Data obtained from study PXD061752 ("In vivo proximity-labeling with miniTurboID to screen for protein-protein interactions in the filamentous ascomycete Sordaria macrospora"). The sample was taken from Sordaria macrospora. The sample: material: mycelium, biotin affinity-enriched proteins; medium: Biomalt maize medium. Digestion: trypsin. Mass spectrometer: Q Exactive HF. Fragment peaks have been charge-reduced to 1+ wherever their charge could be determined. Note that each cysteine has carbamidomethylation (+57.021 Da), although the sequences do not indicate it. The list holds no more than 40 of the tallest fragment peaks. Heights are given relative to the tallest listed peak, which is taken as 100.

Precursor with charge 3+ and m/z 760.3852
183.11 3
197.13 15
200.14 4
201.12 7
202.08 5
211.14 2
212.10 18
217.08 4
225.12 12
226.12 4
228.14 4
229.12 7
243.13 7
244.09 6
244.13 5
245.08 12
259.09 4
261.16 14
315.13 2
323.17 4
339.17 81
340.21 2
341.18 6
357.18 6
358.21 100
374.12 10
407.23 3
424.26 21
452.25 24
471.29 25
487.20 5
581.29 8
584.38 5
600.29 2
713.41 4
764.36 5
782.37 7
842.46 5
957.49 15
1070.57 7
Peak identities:
- y2, 261.16
- y3, 358.21
- y4, 471.29
- y5, 584.38
- y6, 713.41
- y7, 842.46
- y8, 957.49
- y9, 1070.57
- b2, 225.12
- b3, 339.17
- b4, 452.25
- b5, 581.29
- b7, 782.37
- y2-NH3, 244.13
- y3-NH3, 341.18
- b7-H2O, 764.36
- a2, 197.13
- a4, 424.26
- internal-LN-CO, 200.14
- internal-DL-CO, 201.12
- internal-NS, 202.08
- internal-LP, 211.14
- internal-PN, 212.10
- internal-DE-CO, 217.08
- internal-LN, 228.14
- internal-DL, 229.12
- internal-LE, 243.13
- internal-EN, 244.09
- internal-DE, 245.08
- internal-EE, 259.09
- internal-AQD, 315.13
- internal-NLE, 357.18
- internal-DEE, 374.12
- internal-LDEE, 487.20
Interpretation: (-17.03)-QLNLENSAQDLLDEEILPNK 99%
Modified residues: cyclisation to pyroglutamate on the N-terminus | Chemical formula: C98H159N25O37 | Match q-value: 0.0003 | Protein's organism: Sordaria macrospora | Precursor neutral mass: 2278.134 Da